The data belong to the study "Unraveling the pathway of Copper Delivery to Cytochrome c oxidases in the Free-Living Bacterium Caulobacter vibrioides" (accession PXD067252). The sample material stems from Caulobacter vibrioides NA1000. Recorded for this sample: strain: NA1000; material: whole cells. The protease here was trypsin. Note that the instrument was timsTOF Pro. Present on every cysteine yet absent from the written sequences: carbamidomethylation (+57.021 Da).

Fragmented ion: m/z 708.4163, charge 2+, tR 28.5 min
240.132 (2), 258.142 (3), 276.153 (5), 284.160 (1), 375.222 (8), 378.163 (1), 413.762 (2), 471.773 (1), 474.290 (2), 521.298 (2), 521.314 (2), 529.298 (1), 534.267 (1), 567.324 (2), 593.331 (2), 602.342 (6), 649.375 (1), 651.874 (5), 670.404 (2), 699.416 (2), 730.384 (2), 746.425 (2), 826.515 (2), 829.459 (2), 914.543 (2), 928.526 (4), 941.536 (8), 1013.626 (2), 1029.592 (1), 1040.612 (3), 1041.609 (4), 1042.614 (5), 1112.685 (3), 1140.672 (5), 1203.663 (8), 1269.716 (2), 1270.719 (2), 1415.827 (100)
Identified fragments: 258.14 [y2-H2O]; 276.15 [y2]; 375.22 [y3]; 378.16 [int. YVD]; 413.76 [y7 2+]; 471.77 [b8 2+]; 474.29 [y4]; 521.31 [b9 2+]; 534.27 [int. YVDR]; 593.33 [y10-H2O 2+]; 602.34 [y10 2+]; 651.87 [y11 2+]; 670.40 [y6]; 699.42 [p-H2O 2+]; 746.43 [b6]; 826.52 [y7]; 941.54 [y8]; 1040.61 [y9]; 1041.61 [b9]; 1042.61 [b9 isotope]; 1112.69 [a10]; 1140.67 [b10]; 1203.66 [y10]; 1269.72 [b11]; 1270.72 [b11 isotope]; 1415.83 [p]
Assignment: IVYVDRPVVVEK
How sure: very strong
Modified residues: none | Precursor error: -0.2 ppm | Share of listed intensity explained: 89% | Backbone bonds with an ion: 10 of 11 | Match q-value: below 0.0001 | Observed mass: 1414.818 Da